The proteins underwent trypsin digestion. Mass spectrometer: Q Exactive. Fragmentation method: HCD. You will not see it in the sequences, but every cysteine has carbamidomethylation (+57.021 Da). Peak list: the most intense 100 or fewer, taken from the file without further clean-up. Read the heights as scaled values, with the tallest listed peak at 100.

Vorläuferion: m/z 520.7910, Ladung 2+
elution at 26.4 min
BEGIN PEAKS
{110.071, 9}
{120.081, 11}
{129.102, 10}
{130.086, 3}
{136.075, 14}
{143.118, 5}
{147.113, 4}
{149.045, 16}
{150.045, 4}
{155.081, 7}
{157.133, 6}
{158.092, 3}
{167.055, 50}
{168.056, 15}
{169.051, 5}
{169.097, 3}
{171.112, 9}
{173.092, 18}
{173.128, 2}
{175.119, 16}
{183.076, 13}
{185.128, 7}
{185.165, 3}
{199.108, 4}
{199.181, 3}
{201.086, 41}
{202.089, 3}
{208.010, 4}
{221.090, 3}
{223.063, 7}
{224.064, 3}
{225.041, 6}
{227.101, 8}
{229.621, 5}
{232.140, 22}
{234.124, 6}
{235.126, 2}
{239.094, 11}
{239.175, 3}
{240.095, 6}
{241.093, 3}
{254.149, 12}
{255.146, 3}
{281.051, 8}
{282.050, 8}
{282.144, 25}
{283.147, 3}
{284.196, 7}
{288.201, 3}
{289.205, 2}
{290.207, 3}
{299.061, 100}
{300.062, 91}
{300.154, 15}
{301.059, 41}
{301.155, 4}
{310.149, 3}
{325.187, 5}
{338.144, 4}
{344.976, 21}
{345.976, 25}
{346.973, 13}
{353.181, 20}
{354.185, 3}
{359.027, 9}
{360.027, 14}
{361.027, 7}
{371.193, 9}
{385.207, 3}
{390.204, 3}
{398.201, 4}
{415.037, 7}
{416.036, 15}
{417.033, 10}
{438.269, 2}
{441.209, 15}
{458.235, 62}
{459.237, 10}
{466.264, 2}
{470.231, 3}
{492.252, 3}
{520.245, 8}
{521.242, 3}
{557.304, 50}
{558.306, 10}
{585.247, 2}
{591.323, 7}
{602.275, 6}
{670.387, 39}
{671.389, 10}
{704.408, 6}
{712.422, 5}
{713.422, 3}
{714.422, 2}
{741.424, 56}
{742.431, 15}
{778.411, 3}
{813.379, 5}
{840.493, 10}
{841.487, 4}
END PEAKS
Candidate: EAVAIVPEGR 0.99
Calculated mass: 1039.5662 Da; Error: +1.2 ppm; Measured neutral mass: 1039.567 Da
Explained peaks: y1 at 175.119; y2 at 232.140; y4 at 458.235; y5 at 557.304; y6 at 670.387; y7 at 741.424; y8 at 840.493; b2 at 201.086; b3 at 300.154; b4 at 371.193; y1-NH3 at 158.092; y4-NH3 at 441.209; b2-H2O at 183.076; b3-H2O at 282.144; b4-H2O at 353.181; b5-H2O at 466.264; a2 at 173.092; internal VAI at 284.196; b2 isotope at 202.089; b3-H2O isotope at 283.147; b3 isotope at 301.155; b4-H2O isotope at 354.185; y4 isotope at 459.237; y5 isotope at 558.306; y6 isotope at 671.389; y7 isotope at 742.431